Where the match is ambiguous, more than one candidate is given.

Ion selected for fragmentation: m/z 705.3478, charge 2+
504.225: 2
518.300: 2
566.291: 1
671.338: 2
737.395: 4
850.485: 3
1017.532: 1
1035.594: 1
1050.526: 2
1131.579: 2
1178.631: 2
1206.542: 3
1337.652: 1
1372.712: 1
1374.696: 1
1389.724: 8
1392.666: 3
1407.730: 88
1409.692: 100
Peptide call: MFNSDNLRLDGK, 0.90
PTMs: none
Elemental formula: C59H96N18O20S
Explained intensity: 47%
Species: Escherichia coli
Neutral mass: 1408.681 Da
Peak identities: 1017.532 y(9), 1131.579 y(10) +N, 566.291 y(10)++, 1206.542 b(10), 1409.692 prec

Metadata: The material is from Escherichia coli. Sample conditions: material: affinity-purified GFP-mCherry reporter protein; extract: trypsin and chymotrypsin digest. Protein cleavage by trypsin. Spectra were acquired on timsTOF Pro.